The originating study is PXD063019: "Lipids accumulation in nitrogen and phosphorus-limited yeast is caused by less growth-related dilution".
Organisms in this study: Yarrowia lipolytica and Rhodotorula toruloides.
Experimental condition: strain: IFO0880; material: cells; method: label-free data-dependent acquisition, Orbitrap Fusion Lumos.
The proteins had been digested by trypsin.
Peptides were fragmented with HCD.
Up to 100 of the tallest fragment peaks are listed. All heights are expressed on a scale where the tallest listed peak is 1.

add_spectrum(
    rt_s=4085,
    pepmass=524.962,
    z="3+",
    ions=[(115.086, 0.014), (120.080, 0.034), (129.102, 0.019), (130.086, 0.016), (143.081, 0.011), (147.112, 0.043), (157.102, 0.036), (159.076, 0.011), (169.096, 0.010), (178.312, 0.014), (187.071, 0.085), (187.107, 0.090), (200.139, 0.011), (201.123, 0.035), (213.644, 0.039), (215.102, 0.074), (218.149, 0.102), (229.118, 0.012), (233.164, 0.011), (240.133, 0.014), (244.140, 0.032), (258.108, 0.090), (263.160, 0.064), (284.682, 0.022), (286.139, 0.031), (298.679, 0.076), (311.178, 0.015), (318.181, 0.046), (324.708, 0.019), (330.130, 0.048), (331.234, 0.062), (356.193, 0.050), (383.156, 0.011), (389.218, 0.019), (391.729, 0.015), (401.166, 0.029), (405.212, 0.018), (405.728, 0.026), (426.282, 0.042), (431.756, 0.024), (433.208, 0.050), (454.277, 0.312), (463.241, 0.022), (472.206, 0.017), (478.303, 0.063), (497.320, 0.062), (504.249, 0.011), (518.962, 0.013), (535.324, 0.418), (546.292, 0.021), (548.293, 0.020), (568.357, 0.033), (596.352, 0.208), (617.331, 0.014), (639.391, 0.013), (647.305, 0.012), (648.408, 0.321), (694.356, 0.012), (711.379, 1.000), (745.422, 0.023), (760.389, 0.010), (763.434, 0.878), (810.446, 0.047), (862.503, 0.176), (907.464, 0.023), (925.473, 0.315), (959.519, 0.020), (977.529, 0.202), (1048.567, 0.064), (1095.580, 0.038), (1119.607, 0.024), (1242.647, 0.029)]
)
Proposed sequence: RSPIAADVDLGFIAK
Confidence: 0.99
Competing matches: none
PTMs: none; Calculated mass: 1571.8671 Da; Cleavages seen: 12 of 14; Residues the ladder does not order: R1-S2, P3-I4
Peak assignments: 115.086 is AA-28 internal | 120.080 is imm(F) | 129.102 is y1-18 | 130.086 is y1-17 | 143.081 is AA internal | 147.112 is y1 | 159.076 is AD-28 internal | 187.071 is AD internal | 187.107 is DV-28 internal | 200.139 is y2-18 | 201.123 is y2-17 | 215.102 is DV internal | 218.149 is y2 | 229.118 is DL internal | 244.140 is b2 | 258.108 is AAD internal | 263.160 is b5^2+ | 286.139 is ADV internal | 298.679 is b6^2+ | 318.181 is LGF internal | 324.708 is y6^2+ | 330.130 is DVD internal | 331.234 is y3 | 356.193 is b7^2+ | 389.218 is GFIA internal | 401.166 is ADVD internal | 405.728 is b8^2+ | 426.282 is a4 | 431.756 is y8^2+ | 433.208 is DLGF internal | 454.277 is b4 | 463.241 is b9^2+ | 478.303 is y4 | 518.962 is p-18^3+ | 535.324 is y5 | 548.293 is b11^2+ | 568.357 is a6 | 596.352 is b6 | 648.408 is y6 | 694.356 is b7-17 | 711.379 is b7 | 745.422 is y7-18 | 763.434 is y7 | 810.446 is b8 | 862.503 is y8 | 907.464 is b9-18 | 925.473 is b9 | 959.519 is y9-18 | 977.529 is y9 | 1048.567 is y10 | 1095.580 is b11 | 1119.607 is y11 | 1242.647 is b12